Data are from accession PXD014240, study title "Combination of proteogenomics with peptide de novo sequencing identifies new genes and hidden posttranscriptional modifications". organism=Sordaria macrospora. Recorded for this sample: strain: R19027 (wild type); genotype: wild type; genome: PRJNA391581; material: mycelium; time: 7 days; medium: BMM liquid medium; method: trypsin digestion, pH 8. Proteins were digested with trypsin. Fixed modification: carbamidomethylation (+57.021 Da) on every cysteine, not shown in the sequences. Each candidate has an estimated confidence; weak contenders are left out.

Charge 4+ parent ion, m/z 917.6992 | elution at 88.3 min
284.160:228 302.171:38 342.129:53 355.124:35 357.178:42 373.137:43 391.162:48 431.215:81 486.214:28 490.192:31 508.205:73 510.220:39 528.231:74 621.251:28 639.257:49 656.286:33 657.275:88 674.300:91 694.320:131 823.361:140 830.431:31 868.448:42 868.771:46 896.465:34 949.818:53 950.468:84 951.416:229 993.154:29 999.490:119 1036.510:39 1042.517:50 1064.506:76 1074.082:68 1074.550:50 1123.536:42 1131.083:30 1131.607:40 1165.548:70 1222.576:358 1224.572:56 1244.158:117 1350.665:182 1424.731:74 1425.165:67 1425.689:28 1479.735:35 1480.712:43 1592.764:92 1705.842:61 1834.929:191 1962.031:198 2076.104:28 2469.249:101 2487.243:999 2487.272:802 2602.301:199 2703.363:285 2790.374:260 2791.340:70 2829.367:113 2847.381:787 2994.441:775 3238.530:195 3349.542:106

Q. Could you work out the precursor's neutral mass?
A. It comes to 3666.768 Da, via (m/z − 1.00728) × 4.

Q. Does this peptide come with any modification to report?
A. No, none.

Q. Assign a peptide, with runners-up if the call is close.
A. STLENEFGSTDPEDAIKQILEKGTLQESTMAER - 99%

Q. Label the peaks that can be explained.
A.
2487.272 y22
2847.381 y26
2994.441 y27
1222.576 y11
2703.363 y24
2790.374 y25
951.416 y8
284.160 b3-H2O
2602.301 y23
1962.031 y17
1350.665 y12
823.361 y7
694.320 y6
1244.158 y22^2
2829.367 y26-H2O
3349.542 y30-NH3
2469.249 y22-H2O
674.300 b6
657.275 b6-NH3
431.215 b4
1064.506 y9
528.231 b5-NH3
1165.548 y10
949.818 y26^3
342.129 DPE internal
391.162 NEF internal
868.771 b24^3
373.137 ENE internal
357.178 LEN internal
302.171 b3
355.124 ENE-H2O internal
1479.735 y13
656.286 b6-H2O
1131.083 y20^2

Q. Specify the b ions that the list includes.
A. b3, b4, b6 and b24.

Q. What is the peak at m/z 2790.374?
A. The signal at m/z 2790.374 is annotated y25: the last 25 residues (STDPEDAIKQILEKGTLQESTMAER), charge 1+.

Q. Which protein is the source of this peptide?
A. Ribosome maturation protein SDO1/SBDS N-terminal domain-containing protein (SMACR_04847, A5AC82), residues 67 to 99.